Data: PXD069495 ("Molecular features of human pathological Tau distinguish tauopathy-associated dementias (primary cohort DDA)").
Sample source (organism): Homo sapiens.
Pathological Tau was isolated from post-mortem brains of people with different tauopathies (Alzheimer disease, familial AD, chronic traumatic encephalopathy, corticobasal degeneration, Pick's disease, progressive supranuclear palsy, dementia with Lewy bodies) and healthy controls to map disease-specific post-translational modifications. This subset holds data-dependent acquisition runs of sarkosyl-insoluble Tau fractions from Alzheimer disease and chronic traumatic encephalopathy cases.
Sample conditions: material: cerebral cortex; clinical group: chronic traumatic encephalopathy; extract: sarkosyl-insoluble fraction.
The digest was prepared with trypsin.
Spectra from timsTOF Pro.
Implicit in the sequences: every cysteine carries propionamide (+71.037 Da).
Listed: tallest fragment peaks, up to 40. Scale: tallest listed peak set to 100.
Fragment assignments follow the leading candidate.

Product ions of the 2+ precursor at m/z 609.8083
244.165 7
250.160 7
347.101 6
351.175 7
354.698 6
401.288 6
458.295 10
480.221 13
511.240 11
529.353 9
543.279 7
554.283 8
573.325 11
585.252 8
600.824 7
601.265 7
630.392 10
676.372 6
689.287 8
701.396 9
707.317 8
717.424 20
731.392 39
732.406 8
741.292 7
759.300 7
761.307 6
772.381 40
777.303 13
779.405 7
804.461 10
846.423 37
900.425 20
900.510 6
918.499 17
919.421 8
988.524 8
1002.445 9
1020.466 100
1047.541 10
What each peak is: y(2) = 244.165 | internal CDG = 347.101 | y(4) = 458.295 | y(5) = 573.325 | y(7) = 731.392 | b(7) = 761.307 | y(8) = 846.423 | y(9)-H2O = 1002.445 | y(9) = 1020.466
Peptide: VVCDGTDLTPK - 99%
Modifications: only the fixed ones
Molecular formula: C51H87N13O19S
Calculated mass: 1217.5962 Da
Precursor mass error: +4.8 ppm
Explained intensity: 41%
Backbone bonds with an ion: 6 of 10
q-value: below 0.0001
From protein: Diacylglycerol kinase iota (DGKI, O75912)
Residues: 586-596
Protein's organism: Homo sapiens
Neutral mass: 1217.602 Da